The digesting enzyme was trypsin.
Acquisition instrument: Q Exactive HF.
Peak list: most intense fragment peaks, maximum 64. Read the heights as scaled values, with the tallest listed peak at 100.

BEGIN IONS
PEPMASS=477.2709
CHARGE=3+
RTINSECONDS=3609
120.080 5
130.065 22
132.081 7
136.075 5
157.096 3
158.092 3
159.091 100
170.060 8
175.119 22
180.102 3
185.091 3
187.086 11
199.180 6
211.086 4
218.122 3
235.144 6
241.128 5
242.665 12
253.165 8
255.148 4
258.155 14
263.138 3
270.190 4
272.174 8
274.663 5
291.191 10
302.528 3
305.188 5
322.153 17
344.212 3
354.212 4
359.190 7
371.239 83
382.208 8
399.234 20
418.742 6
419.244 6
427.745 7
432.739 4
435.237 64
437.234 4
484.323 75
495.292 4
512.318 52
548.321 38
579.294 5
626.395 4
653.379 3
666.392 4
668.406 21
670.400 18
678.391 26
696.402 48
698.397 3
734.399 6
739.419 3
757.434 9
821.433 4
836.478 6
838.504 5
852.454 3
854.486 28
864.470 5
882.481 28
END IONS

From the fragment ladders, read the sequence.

For precursor m/z 477.2709 and charge 3+: neutral mass 1428.791 Da.

The y ladder begins at 19.018 (water plus a proton) and is read from the C-terminus:
y1 175.119: +156.101 = R
y2 322.153: +147.034 = M(+15.99)
y3 435.237: +113.084 = L/I
y4 548.321: +113.084 = L/I
y5 734.399: +186.078 = W
y6 821.433: +87.034 = S
Step from the last y ion to MH+: 608.37 = a gap (residues unknown)

The b series is read from the N-terminus and starts from a proton (1.007):
b2 270.190: +269.183 = tentatively L/I + R, order unknown
b3 399.234: +129.044 = E
b4 512.318: +113.084 = L/I
b6 696.402: +184.084 = tentatively P + S, order unknown
b7 882.481: +186.079 = W

Across the two ladders, b 512.318 to the complement of y 821.433: 97.05 = P

These singly charged ions give only part of the sequence: <269.183>ELPSWLLM[Oxidation]R. Read L as L or I.

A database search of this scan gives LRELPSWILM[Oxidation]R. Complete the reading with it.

269.183 = LR (calculated 269.185)
The whole peptide comes to 1428.791 Da, against 1428.791 measured.

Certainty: 0.99
Peak annotations: [(175.119, "y1"), (322.153, "y2"), (435.237, "y3"), (218.122, "y3++"), (548.321, "y4"), (274.663, "y4++"), (734.399, "y5"), (821.433, "y6"), (270.190, "b2"), (399.234, "b3"), (512.318, "b4"), (305.188, "b5++"), (696.402, "b6"), (882.481, "b7"), (158.092, "y1-NH3"), (258.155, "y2-CH4SO"), (242.665, "y4-CH4SO++"), (670.400, "y5-CH4SO"), (359.190, "y5-NH3++"), (757.434, "y6-CH4SO"), (253.165, "b2-NH3"), (382.208, "b3-NH3"), (495.292, "b4-NH3"), (678.391, "b6-H2O"), (864.470, "b7-H2O"), (432.739, "b7-H2O++"), (371.239, "a3"), (484.323, "a4"), (668.406, "a6"), (854.486, "a7"), (157.096, "internal-PS-CO"), (185.091, "internal-PS"), (159.091, "imm W")]